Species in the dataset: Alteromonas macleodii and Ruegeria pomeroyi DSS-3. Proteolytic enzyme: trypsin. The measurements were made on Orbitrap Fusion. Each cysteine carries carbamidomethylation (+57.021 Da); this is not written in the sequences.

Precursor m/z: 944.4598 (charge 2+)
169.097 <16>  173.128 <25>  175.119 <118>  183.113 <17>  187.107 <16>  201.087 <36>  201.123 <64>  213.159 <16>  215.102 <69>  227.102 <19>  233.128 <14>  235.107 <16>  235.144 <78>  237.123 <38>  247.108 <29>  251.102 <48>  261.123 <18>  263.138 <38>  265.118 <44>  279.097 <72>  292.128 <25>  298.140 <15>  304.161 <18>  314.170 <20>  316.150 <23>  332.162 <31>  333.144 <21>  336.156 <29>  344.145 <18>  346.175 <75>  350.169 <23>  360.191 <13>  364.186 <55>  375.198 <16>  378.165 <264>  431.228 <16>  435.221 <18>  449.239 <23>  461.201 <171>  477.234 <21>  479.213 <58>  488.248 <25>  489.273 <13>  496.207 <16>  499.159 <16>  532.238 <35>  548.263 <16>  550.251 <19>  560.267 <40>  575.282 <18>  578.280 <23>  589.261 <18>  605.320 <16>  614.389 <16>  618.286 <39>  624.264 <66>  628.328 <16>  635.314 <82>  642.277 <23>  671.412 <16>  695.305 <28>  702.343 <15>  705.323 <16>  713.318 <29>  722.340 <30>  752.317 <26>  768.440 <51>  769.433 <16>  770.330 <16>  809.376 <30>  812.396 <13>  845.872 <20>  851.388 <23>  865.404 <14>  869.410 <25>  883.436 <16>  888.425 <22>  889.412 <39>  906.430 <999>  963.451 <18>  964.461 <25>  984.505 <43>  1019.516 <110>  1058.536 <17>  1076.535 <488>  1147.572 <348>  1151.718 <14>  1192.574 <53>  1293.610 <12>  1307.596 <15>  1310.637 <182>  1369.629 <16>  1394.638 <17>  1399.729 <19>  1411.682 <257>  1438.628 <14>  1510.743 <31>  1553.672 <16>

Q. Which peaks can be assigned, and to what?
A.
175.119	y1
304.161	y2
375.198	y3
635.314	y5
722.340	y6
809.376	y7
906.430	y8
1019.516	y9
1076.535	y10
1147.572	y11
1310.637	y12
1411.682	y13
1510.743	y14
215.102	b2
378.165	b3
477.234	b4
578.280	b5
869.410	b8
618.286	y5-NH3
705.323	y6-NH3
888.425	y8-H2O
1293.610	y12-NH3
560.267	b5-H2O
851.388	b8-H2O
187.107	a2
350.169	a3
449.239	a4
173.128	internal-VT-CO
183.113	internal-VT-H2O
201.087	internal-AE
201.123	internal-VT
233.128	internal-PY-CO
235.107	internal-YA
235.144	internal-YV-CO
237.123	internal-TY-CO
247.108	internal-TY-H2O
251.102	internal-DY-CO
261.123	internal-PY
263.138	internal-YV
265.118	internal-TY
279.097	internal-DY
292.128	internal-YAG
332.162	internal-PYA
336.156	internal-TYA
346.175	internal-YVT-H2O
364.186	internal-YVT
435.221	internal-VTYA
461.201	internal-PYAE
479.213	internal-DYVT
532.238	internal-PSSPY

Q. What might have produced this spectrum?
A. VDYVTYAGLPSSPYAER (99%)

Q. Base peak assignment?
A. You are looking at y8 at m/z 906.430, which corresponds to the last 8 residues (PSSPYAER), charge 1+.